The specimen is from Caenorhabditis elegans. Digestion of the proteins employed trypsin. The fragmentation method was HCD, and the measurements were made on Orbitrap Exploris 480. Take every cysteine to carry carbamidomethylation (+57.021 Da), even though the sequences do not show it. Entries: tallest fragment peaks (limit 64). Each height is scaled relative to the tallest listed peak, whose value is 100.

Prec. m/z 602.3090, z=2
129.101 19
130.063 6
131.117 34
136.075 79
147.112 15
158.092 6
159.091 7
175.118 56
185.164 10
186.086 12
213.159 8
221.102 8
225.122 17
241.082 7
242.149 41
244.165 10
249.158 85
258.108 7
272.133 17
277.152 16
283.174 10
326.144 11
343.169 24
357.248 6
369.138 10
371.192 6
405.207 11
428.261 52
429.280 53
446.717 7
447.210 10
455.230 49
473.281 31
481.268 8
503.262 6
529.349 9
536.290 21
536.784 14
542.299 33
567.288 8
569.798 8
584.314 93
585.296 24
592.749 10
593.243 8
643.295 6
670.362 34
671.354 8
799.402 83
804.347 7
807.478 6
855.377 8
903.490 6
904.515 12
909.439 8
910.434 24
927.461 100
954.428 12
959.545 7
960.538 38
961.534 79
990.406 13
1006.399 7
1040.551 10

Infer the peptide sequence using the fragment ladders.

Neutral precursor mass: 1202.603 Da, from m/z 602.3090 at charge 2+.

y series, C-terminal residue first, counted from water plus a proton (19.018):
y1 175.118: +156.100 = R
y(n) 428.261: +253.143 = a gap consistent with P + R
y(n) 542.299: +114.038 = N
y(n) 670.362: +128.063 = Q
y(n) 799.402: +129.040 = E
y(n) 927.461: +128.059 = Q
y(n) 1040.551: +113.090 = L/I
Gap between the last y ion and the whole peptide (MH+): 163.06 = Y

b ions in order from the N-terminus, measured from a proton (1.007):
b2 277.152: +276.145 = a gap consistent with L/I + Y
b3 405.207: +128.055 = Q

From these steps alone: YLQEQN{253.143}R. Any L could be I.

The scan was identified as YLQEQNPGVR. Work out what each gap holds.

PGV weighs 253.143, for the gap of 253.143.
The whole peptide comes to 1202.604 Da, against 1202.603 measured.

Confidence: near certain
Identified fragments: 136.08 [immonium Y], 158.09 [y1-17], 175.12 [y1], 242.15 [int(LQ)], 249.16 [a2], 258.11 [int(QE)], 277.15 [b2], 371.19 [int(LQE)], 405.21 [b3], 428.26 [y4], 455.23 [y8-18^2], 542.30 [y5], 670.36 [y6], 799.40 [y7], 909.44 [y8-18], 910.43 [y8-17], 927.46 [y8], 1040.55 [y9]